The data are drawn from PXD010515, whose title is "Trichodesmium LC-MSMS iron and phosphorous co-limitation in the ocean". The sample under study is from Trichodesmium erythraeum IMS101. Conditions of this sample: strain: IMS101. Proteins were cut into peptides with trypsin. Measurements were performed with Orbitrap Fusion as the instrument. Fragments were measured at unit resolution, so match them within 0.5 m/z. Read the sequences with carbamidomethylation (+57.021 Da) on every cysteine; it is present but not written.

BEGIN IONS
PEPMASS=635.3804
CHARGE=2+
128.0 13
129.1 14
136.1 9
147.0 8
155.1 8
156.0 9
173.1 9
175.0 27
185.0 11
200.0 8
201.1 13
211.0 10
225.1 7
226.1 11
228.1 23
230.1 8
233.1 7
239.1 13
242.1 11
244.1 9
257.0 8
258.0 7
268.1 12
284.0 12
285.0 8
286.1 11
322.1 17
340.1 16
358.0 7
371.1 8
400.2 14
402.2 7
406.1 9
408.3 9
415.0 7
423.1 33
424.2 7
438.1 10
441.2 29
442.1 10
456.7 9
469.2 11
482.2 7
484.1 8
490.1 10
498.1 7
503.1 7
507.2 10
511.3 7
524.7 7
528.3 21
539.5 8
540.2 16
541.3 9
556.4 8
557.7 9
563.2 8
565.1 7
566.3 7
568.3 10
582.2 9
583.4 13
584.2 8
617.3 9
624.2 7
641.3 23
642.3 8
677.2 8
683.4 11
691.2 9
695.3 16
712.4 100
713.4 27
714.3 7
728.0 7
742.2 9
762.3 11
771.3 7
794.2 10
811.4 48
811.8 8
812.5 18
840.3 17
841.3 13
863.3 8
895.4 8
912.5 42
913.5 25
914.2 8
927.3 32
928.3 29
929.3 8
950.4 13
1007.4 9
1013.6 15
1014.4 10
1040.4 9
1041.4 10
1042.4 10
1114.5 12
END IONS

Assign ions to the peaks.
128.0	a1
147.0	y1
156.0	b1
226.1	y2-18
239.1	b2-18
244.1	y2
257.0	b2
340.1	b3-18
358.0	b3
400.2	y3
441.2	b4-18
442.1	b4-18 iso1
456.7	y8(2+)
507.2	y9(2+)
511.3	y4-17
528.3	y4
540.2	b5-18
557.7	y10(2+)
641.3	y5
642.3	y5 iso1
695.3	y6-17
712.4	y6
713.4	y6 iso1
811.4	y7
895.4	y8-17
912.5	y8
913.5	y8 iso1
1013.6	y9
1014.4	y9 iso1
1114.5	y10

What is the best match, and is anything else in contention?
[Acetyl]-ITTTVALQRPK - secure

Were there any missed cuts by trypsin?
No.

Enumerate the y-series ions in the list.
y1, y2, y3, y4, y5, y6, y7, y8, y9 and y10.